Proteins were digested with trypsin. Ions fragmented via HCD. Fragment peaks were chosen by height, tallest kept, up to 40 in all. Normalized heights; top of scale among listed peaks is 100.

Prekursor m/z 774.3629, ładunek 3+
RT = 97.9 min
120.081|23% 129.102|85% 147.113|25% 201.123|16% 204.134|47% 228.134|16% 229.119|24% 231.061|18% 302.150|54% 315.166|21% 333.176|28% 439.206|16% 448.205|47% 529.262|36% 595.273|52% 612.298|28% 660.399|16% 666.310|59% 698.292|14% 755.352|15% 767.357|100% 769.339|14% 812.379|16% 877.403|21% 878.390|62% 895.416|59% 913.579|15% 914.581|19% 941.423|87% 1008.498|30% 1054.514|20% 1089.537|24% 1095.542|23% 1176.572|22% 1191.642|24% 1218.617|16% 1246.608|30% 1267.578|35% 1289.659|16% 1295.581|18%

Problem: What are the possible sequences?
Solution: {"DDVKAPEGELGDSLQTAFDEGK": 0.99}

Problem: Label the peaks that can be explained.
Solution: 147.113: y1; 204.134: y2; 333.176: y3; 448.205: y4; 595.273: y5; 666.310: y6; 767.357: y7; 895.416: y8; 1008.498: y9; 1095.542: y10; 1267.578: y12; 231.061: b2; 529.262: b5; 755.352: b7; 812.379: b8; 941.423: b9; 1054.514: b10; 129.102: y1-18; 315.166: y3-18; 877.403: y8-18; 878.390: y8-17; 439.206: y8-18(2+); 1295.581: b13-18; 201.123: int. SL; 120.081: imm(F)